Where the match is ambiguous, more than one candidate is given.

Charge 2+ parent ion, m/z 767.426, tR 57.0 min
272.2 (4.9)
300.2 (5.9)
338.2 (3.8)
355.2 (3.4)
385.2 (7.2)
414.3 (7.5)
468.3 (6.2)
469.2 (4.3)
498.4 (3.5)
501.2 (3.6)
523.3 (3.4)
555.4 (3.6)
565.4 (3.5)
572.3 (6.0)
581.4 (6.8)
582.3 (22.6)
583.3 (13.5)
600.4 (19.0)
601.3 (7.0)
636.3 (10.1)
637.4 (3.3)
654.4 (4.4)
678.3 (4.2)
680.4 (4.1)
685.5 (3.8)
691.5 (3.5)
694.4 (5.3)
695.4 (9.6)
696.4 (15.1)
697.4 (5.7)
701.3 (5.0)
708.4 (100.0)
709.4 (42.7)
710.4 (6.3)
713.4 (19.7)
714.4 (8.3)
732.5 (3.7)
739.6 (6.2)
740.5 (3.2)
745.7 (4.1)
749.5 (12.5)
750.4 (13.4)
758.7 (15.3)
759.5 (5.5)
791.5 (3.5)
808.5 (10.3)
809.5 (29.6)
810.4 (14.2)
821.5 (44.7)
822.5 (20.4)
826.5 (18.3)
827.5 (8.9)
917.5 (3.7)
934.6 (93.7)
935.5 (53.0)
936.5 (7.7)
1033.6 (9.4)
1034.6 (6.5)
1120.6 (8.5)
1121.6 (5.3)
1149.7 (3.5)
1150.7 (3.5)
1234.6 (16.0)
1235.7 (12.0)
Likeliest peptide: WLNSVLLPLLHND [99%]
PTMs: none
Intensity explained: 80%
Bond coverage: 8 of 12
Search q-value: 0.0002
Observed mass: 1532.837 Da
Annotation:
272.2,a2+
300.2,b2+
385.2,y3+
414.3,b3+
498.4,y4+
501.2,b4+
572.3,a5+
582.3,b5-H2O+
600.4,b5+
601.3,b5+ 13C
695.4,b6-H2O+
696.4,b6-NH3+
697.4,b6-NH3+ 13C
708.4,y6+
709.4,y6+ 13C
713.4,b6+
714.4,b6+ 13C
758.7,parent-H2O++
808.5,b7-H2O+
809.5,b7-NH3+
810.4,b7-NH3+ 13C
821.5,y7+
822.5,y7+ 13C
826.5,b7+
827.5,b7+ 13C
917.5,y8-NH3+
934.6,y8+
935.5,y8+ 13C
1033.6,y9+
1034.6,y9+ 13C
1120.6,y10+
1121.6,y10+ 13C
1149.7,b10+
1234.6,y11+
1235.7,y11+ 13C

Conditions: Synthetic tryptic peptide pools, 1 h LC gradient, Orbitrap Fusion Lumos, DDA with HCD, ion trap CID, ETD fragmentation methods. The sample: run type: standard; material: synthetic tryptic peptide pool. The peptide ions were fragmented by CID. Fragments were measured at unit resolution, so match them within 0.5 m/z. The peptides are synthetic standards.